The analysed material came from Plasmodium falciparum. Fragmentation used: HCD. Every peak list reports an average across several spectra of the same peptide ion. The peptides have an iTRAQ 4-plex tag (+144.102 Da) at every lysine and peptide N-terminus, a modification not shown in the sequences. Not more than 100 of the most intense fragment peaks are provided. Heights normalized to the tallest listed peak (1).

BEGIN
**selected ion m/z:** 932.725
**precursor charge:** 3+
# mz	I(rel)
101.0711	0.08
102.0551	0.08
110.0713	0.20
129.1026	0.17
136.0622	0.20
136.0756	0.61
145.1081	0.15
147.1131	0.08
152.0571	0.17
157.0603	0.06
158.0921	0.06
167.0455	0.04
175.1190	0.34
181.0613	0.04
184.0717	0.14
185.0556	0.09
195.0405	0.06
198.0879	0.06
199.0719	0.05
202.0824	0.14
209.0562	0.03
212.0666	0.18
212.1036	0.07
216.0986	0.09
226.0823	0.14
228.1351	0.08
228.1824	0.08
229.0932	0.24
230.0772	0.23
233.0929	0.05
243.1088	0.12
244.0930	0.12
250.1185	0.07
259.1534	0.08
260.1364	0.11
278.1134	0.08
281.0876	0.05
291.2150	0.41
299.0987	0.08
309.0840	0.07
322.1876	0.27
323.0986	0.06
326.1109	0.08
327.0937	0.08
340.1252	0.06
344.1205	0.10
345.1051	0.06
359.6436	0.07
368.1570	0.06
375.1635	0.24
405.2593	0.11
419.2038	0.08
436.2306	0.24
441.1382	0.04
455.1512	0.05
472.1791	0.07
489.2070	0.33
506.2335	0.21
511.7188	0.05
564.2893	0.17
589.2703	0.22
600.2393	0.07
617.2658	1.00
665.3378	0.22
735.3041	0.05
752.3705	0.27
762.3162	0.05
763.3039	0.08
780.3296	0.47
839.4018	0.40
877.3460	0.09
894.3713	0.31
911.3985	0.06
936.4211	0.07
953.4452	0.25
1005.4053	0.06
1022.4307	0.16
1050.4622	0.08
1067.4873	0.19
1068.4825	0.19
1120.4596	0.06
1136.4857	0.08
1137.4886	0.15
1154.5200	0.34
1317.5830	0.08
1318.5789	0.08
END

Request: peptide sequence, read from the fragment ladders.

Given a precursor m/z of 932.725 and a charge of 3+, the neutral mass equals 2795.153 Da.

Reading the y ions from the C-terminus, with water plus a proton (19.018) as the start:
y1 175.1190: +156.1012 = R
y2 322.1876: +147.0686 = F
y3 436.2306: +114.0430 = N
y4 564.2893: +128.0587 = Q
y5 665.3378: +101.0485 = T
y6 752.3705: +87.0327 = S
y7 839.4018: +87.0313 = S
y8 953.4452: +114.0434 = N
y9 1067.4873: +114.0421 = N
y10 1154.5200: +87.0327 = S
y11 1317.5830: +163.0630 = Y
What is left from the last y ion to MH+: 1478.58 = residues not identified by this step

The b series is read from the N-terminus and starts from a proton (1.007):
b1 260.1364: +259.1291 = D with the terminal +144.10
b2 375.1635: +115.0271 = D
b3 489.2070: +114.0435 = N
b4 617.2658: +128.0588 = Q
b5 780.3296: +163.0638 = Y
b6 894.3713: +114.0417 = N
b7 1022.4307: +128.0594 = Q

From b 1022.4307, y 1317.5830 and the neutral mass: 457.15 = residues not identified by this step

Combined: DDNQYNQ{457.15}YSNNSSTQNFR. These steps give only the mass of each gap.

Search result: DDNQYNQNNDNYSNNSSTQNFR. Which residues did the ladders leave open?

457.15 = NNDN (calculated 457.156)
The peptide's calculated mass is 2795.153 Da.

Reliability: near certain
Peak labels:
| m/z | ion |
|---|---|
| 175.1190 | y1 |
| 322.1876 | y2 |
| 436.2306 | y3 |
| 564.2893 | y4 |
| 665.3378 | y5 |
| 752.3705 | y6 |
| 839.4018 | y7 |
| 953.4452 | y8 |
| 1067.4873 | y9 |
| 1154.5200 | y10 |
| 1317.5830 | y11 |
| 260.1364 | b1 |
| 375.1635 | b2 |
| 489.2070 | b3 |
| 617.2658 | b4 |
| 780.3296 | b5 |
| 894.3713 | b6 |
| 1022.4307 | b7 |
| 158.0921 | y1-NH3 |
| 419.2038 | y3-NH3 |
| 936.4211 | y8-NH3 |
| 1050.4622 | y9-NH3 |
| 1137.4886 | y10-NH3 |
| 472.1791 | b3-NH3 |
| 600.2393 | b4-NH3 |
| 762.3162 | b5-H2O |
| 763.3039 | b5-NH3 |
| 877.3460 | b6-NH3 |
| 1005.4053 | b7-NH3 |
| 589.2703 | a4 |
| 184.0717 | internal SN-H2O |
| 202.0824 | internal SN |
| 229.0932 | internal NN |
| 230.0772 | internal DN |
| 243.1088 | internal NQ |
| 250.1185 | internal YN-CO |
| 278.1134 | internal YN |
| 344.1205 | internal NND |
| 101.0711 | imm. Q |
| 136.0756 | imm. Y |
| 145.1081 | cleaved tag |
| 1068.4825 | y9 13C |
| 1318.5789 | y11 13C |